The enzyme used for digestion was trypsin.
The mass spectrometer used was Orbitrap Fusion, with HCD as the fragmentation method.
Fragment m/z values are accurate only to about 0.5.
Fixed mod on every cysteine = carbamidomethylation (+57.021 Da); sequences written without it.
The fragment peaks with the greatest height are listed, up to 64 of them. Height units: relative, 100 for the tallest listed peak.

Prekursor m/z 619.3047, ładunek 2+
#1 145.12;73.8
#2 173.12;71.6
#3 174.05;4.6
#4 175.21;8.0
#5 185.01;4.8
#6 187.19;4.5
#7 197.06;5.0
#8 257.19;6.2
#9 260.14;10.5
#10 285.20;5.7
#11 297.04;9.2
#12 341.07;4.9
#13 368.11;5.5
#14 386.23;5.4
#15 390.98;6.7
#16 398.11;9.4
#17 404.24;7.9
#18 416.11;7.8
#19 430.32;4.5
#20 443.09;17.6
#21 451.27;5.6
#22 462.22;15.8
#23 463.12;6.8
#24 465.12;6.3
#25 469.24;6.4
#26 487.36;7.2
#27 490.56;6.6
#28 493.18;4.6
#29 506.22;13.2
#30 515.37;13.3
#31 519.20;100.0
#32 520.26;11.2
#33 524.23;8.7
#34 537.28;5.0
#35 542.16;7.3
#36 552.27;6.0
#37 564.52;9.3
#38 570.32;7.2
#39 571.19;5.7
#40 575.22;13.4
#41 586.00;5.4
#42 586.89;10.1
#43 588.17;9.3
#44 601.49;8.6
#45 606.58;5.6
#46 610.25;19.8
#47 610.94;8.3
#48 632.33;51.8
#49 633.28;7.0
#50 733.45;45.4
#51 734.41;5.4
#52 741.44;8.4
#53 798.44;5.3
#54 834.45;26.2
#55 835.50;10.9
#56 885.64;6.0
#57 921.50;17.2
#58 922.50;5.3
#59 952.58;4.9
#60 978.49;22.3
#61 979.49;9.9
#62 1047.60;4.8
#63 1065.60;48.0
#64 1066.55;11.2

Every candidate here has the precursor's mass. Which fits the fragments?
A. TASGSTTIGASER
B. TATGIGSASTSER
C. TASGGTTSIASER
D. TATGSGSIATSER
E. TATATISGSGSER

It is A, TASGSTTIGASER.

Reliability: very strong, 99%
Marked peaks:
- 175.21: y1 +R
- 462.22: y4 +ASE
- 519.20: y5 +G
- 632.33: y6 +I
- 733.45: y7 +T
- 834.45: y8 +T
- 921.50: y9 +S
- 978.49: y10 +G
- 1065.60: y11 +S
- 173.12: b2 +TA
- 260.14: b3 +S
- 404.24: b5 +GS
- 1047.60: y11-H2O
- 524.23: y11-H2O^2
- 386.23: b5-H2O
- 487.36: b6-H2O
- 145.12: a2
- 610.25: parent-H2O^2
- 463.12: y4 M+1
- 520.26: y5 M+1
- 633.28: y6 M+1
- 734.41: y7 M+1
- 835.50: y8 M+1
- 922.50: y9 M+1
- 979.49: y10 M+1
- 1066.55: y11 M+1